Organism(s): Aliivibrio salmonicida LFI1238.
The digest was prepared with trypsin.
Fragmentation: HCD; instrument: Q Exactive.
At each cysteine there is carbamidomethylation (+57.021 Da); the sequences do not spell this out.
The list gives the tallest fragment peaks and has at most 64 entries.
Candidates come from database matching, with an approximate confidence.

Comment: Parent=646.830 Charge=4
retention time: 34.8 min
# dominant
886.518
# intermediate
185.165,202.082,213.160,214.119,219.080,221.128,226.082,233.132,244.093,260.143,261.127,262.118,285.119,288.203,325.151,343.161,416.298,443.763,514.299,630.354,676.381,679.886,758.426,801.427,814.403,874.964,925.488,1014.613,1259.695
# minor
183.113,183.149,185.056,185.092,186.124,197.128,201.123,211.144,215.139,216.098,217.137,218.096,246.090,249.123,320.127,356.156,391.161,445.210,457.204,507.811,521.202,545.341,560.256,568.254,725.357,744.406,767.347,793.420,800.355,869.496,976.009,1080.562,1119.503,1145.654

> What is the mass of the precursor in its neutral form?
2583.291 Da, i.e. (m/z − 1.00728) × 4.

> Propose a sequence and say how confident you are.
NSTAM[Oxidation]LTTFNEVNMKPIMELRK, 0.99

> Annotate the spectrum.
416.298 y3 +LRK, 545.341 y4 +E, 676.381 y5 +M, 886.518 y7 +PI, 443.763 y7++, 1014.613 y8 +K, 507.811 y8++, 1145.654 y9 +M, 1259.695 y10 +N, 630.354 y10++, 679.886 y11++ +V, 744.406 y12++ +E, 801.427 y13++ +N, 874.964 y14++ +F, 925.488 y15++ +T, 976.009 y16++ +T, 202.082 b2 +NS, 521.202 b5 +TAM[Oxidation], 869.496 y7-NH3, 185.056 b2-NH3, 285.119 b3-H2O, 356.156 b4-H2O, 457.204 b5-CH4SO, 183.149 internal PI-CO, 186.124 internal VN-CO, 197.128 internal LT-H2O, 211.144 internal PI, 214.119 internal VN, 215.139 internal LT, 216.098 internal NE-CO, 218.096 internal NM-CO, 219.080 internal AM[Oxidation], 221.128 internal TF-CO, 226.082 internal NE-H2O, 233.132 internal M[Oxidation]L-CO, 244.093 internal NE, 246.090 internal NM, 249.123 internal TF, 260.143 internal MK, 261.127 internal M[Oxidation]L, 262.118 internal FN, 320.127 internal TAM[Oxidation], 325.151 internal NEV-H2O, 343.161 internal NEV, 391.161 internal FNE

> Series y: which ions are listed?
y3, y4, y5, y7, y8, y9, y10, y11, y12, y13, y14, y15 and y16.

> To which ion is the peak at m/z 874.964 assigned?
m/z 874.964: y14++, the last 14 residues (FNEVNMKPIMELRK), charge 2+.

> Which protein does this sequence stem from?
Dihydrolipoyllysine-residue succinyltransferase component of 2-oxoglutarate dehydrogenase complex (sucB, B6EHV5), residues 195 to 216.